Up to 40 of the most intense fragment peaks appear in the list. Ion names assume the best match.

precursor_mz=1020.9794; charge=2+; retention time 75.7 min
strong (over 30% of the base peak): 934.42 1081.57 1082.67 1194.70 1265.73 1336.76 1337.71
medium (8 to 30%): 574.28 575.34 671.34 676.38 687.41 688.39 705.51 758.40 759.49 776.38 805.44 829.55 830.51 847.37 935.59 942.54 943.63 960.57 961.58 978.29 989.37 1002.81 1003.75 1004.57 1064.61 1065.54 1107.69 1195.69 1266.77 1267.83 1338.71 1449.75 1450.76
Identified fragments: 676.38 [y6], 805.44 [y7], 934.42 [y8], 1081.57 [y9], 1194.70 [y10], 1265.73 [y11], 1336.76 [y12], 705.51 [b6], 776.38 [b7], 847.37 [b8], 960.57 [b9], 1107.69 [b10], 574.28 [b5-H2O], 687.41 [b6-H2O], 758.40 [b7-H2O], 829.55 [b8-H2O], 942.54 [b9-H2O], 575.34 [y5 or b5-NH3], 1449.75 [y13 or b13-NH3], 935.59 [y8 iso1], 943.63 [b9-H2O iso1], 961.58 [b9 iso1], 1082.67 [y9 iso1], 1195.69 [y10 iso1], 1266.77 [y11 iso1], 1337.71 [y12 iso1]
Call: EGYNQIAAIFEETANNEK (firm, 99%)
Chemical formula: C88H133N23O33 | Theoretical neutral mass: 2039.9436 Da | Bond coverage: 7 of 17 | Protein: NADH peroxidase (rbr1_1, A0A9X8RHB1) | Position in protein: 36-53 | Order not shown by the fragments: E1-I6, T13-K18

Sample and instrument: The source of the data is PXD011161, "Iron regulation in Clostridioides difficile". The sample material stems from Clostridioides difficile 050-P50-2011. Cells lysed by sonication in urea/thiourea/CHAPS buffer, acetone precipitation, SDS-PAGE with lanes cut into 10 slices, in-gel trypsin digestion; nanoLC (self-packed C18, 80 min acetic acid/acetonitrile gradient) on an Orbitrap Elite. Sample conditions: material: cells (cytoplasmic proteome); genotype: wild type; treatment: high iron; dose: 15 µM iron; time: exponential growth phase; medium: Clostridium difficile minimal medium (CDMM). Proteins were proteolysed with trypsin. Instrument: LTQ Orbitrap Elite (fragmentation by CID). Low-resolution MS/MS; allow 0.5 m/z on fragment masses.